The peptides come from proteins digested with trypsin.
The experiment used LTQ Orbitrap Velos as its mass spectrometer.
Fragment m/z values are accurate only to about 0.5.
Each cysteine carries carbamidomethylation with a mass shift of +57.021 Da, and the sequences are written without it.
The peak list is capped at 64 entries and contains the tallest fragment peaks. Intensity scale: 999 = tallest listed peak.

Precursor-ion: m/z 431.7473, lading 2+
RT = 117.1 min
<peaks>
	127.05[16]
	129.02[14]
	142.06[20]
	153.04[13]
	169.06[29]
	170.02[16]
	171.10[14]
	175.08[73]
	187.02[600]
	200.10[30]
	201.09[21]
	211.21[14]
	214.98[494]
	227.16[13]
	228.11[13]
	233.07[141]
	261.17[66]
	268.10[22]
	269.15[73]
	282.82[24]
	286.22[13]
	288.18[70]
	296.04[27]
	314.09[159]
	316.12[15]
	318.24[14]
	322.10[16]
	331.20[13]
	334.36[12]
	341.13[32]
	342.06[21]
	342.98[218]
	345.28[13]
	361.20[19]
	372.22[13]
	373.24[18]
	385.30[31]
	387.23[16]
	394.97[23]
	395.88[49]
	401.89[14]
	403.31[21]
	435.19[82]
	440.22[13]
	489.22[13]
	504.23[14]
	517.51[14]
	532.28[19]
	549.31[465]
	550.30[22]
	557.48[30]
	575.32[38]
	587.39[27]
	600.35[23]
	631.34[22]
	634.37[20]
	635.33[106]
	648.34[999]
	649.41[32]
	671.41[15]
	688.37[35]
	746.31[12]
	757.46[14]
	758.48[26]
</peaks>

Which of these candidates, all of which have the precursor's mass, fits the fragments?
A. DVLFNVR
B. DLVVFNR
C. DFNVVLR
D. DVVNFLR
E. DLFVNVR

Final answer: D, DVVNFLR. b and y ions matched: 5 for A, 4 for B, 6 for C, 9 for D and 3 for E.

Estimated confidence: high
Matched peaks: y1 at 175.08, a2 at 187.02, b2 at 214.98, y2 at 288.18, b3-H2O at 296.04, b3 at 314.09, y3 at 435.19, y4 at 549.31, y4 M+1 at 550.30, b5 at 575.32, y5-NH3 at 631.34, y5 at 648.34, y5 M+1 at 649.41, b6 at 688.37